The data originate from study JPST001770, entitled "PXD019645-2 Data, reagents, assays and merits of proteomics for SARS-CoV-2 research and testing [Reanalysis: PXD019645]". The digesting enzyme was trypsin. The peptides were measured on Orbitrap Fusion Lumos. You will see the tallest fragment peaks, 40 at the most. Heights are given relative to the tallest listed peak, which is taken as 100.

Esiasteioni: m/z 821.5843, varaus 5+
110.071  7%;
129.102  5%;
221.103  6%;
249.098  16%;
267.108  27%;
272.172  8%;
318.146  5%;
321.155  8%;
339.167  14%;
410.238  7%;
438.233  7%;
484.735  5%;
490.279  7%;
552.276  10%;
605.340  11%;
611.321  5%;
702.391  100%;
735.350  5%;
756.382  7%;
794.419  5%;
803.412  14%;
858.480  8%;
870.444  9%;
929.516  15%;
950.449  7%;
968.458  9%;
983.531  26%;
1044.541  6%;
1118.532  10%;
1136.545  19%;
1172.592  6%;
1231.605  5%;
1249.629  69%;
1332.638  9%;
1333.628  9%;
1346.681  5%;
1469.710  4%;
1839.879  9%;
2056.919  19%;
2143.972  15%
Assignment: EHPVVGHPDPALPPSGVNC(cam)SGC(cam)GAELHC(cam)QDAGVPGYLPR
How sure: fairly confident
Modifications: carbamidomethylation on C19, carbamidomethylation on C22 and carbamidomethylation on C28
Precursor mass error: +0.4 ppm
Matched intensity: 83%
Neutral mass: 4102.885 Da
Assignments:
110.071  7% Imm-H;
129.102  5% none;
221.103  6% none;
249.098  16% b2-H2O+;
267.108  27% b2+;
272.172  8% y2+;
318.146  5% internal PGY;
321.155  8% none;
339.167  14% internal PPSG;
410.238  7% none;
438.233  7% internal PPSGV;
484.735  5% b9++;
490.279  7% internal PVVGH;
552.276  10% internal PPSGVN;
605.340  11% y5+;
611.321  5% none;
702.391  100% y6+;
735.350  5% y13++;
756.382  7% b7+;
794.419  5% none;
803.412  14% none;
858.480  8% y8+;
870.444  9% none;
929.516  15% y9+;
950.449  7% b9-H2O+;
968.458  9% b9+;
983.531  26% none;
1044.541  6% y10+;
1118.532  10% b11-H2O+;
1136.545  19% b11+;
1172.592  6% y11+;
1231.605  5% b12-H2O+;
1249.629  69% b12+;
1332.638  9% y12+;
1333.628  9% none;
1346.681  5% b13+;
1469.710  4% y13+;
1839.879  9% y17+;
2056.919  19% y19+;
2143.972  15% y20+